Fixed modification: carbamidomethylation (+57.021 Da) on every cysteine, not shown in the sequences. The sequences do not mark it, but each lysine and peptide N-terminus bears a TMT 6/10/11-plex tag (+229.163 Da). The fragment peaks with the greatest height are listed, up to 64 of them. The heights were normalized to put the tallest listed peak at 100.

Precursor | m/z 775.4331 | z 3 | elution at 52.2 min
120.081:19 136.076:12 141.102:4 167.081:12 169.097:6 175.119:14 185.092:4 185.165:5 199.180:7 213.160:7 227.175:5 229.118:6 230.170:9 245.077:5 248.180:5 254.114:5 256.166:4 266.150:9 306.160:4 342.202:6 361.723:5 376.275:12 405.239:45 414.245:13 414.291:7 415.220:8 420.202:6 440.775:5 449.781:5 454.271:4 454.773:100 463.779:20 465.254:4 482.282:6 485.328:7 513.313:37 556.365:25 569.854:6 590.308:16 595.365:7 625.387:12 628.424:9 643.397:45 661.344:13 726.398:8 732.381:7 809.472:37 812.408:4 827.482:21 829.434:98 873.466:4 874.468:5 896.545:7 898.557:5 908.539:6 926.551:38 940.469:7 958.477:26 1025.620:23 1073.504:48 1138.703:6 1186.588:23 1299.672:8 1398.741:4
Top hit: AIAASPSVVLLDEPAAGLNMR
Chance of being right: 0.99
Not ruled out: none
Molecular formula: C99[13C]4H175N26[15N]O31S; Mass error: +0.1 ppm; Matched intensity: 63%; Bond coverage: 17 of 20; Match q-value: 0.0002; Species: Oceanidesulfovibrio marinus; Measured neutral mass: 2323.277 Da
Peak annotations: int. PA-CO = 141.102, int. SP-H2O = 167.081, int. PA = 169.097, y1+ = 175.119, int. SP = 185.092, int. VL-CO = 185.165, int. LL-CO = 199.180, int. VL = 213.160, int. LL = 227.175, int. LD = 229.118, tag ion = 230.170, int. DE = 245.077, int. IAA = 256.166, y2+ = 306.160, int. LLD = 342.202, b2+ = 414.291, y8++ = 415.220, y3+ = 420.202, b3+ = 485.328, b4+ = 556.365, y5+ = 590.308, b5-H2O+ = 625.387, b5+ = 643.397, y6+ = 661.344, y7+ = 732.381, b7-H2O+ = 809.472, y8-NH3+ = 812.408, b7+ = 827.482, y8+ = 829.434, a8+ = 898.557, b8-H2O+ = 908.539, b8+ = 926.551, y9-H2O+ = 940.469, y9+ = 958.477, b9+ = 1025.620, y10+ = 1073.504, b10+ = 1138.703, y11+ = 1186.588, y12+ = 1299.672, y13+ = 1398.741

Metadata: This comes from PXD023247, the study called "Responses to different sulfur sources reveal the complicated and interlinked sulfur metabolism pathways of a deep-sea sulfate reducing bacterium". Species: Oceanidesulfovibrio marinus. Digestion protease: trypsin. The instrument in this experiment was Q Exactive Plus; ions were fragmented by HCD.